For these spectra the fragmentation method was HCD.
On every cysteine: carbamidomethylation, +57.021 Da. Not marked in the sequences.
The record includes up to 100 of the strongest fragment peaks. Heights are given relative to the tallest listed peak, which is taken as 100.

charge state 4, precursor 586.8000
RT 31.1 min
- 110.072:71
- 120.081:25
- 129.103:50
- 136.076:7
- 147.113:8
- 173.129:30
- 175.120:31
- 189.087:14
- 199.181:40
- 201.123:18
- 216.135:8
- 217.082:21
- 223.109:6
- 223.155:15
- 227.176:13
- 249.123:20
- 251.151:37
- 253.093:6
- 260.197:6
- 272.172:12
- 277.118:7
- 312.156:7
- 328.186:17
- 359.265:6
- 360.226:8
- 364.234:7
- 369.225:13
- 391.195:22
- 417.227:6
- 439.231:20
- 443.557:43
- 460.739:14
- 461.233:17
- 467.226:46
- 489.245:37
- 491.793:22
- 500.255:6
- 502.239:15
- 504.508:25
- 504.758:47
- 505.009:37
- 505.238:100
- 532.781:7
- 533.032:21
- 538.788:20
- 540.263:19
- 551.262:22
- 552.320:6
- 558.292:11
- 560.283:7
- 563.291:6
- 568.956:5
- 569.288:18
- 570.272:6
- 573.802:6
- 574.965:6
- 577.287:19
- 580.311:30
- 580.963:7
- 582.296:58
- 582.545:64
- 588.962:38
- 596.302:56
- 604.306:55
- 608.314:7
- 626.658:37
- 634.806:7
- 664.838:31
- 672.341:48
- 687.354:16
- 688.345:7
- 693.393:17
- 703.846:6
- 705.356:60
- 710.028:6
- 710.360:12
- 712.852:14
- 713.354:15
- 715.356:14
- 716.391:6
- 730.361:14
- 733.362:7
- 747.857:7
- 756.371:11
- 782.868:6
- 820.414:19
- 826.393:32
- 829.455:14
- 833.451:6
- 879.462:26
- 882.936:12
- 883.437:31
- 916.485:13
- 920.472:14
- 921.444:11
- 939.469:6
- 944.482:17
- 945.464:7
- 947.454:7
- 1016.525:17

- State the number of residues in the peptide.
  Residue count: 22.

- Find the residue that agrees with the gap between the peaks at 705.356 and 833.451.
  With a residue mass of 128.095, lysine (K) matches the gap of 128.095.

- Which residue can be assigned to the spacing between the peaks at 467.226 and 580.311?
  The two peaks differ by 113.085; this matches leucine or isoleucine (L/I), residue mass 113.084.

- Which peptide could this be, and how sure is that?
  DTLHLIGEHHDGVSKANFSIGP
Confidence in the match: firm, 99%

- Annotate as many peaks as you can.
  Imm-H 110.07; Imm-F 120.08; int. SI-CO 173.13; a2+ 189.09; int. LI-CO 199.18; int. SI 201.12; int. SK 216.14; b2+ 217.08; int. LH-CO 223.16; int. LI 227.18; int. LH 251.15; int. HD 253.09; b3-H2O+ 312.16; int. LHL 364.23; y8++ 417.23; a4+ 439.23; y13+++ 443.56; y9++ 460.74; b4+ 467.23; y14+++ 489.25; y19++++ 504.51; y19++++ iso1 504.76; y19++++ iso2 505.01; y20++++ 532.78; y11++ 538.79; y16+++ 551.26; b10++ 577.29; b5+ 580.31; precursor-H2O++++ 582.30; precursor-NH3++++ 582.55; y17+++ 588.96; y12++ 596.30; y18+++ 626.66; b11++ 634.81; y13++ 664.84; y19+++ 672.34; y7-H2O+ 687.35; b6+ 693.39; b13-H2O++ 703.85; y7+ 705.36; y20+++ 710.03; y20+++ iso1 710.36; b13++ 712.85; b13++ iso1 713.35; y14++ 733.36; b14++ 756.37; b15++ 820.41; y16++ 826.39; y8+ 833.45; b8+ 879.46; y17++ 882.94; y9+ 920.47; y18++ 939.47; b9+ 1016.53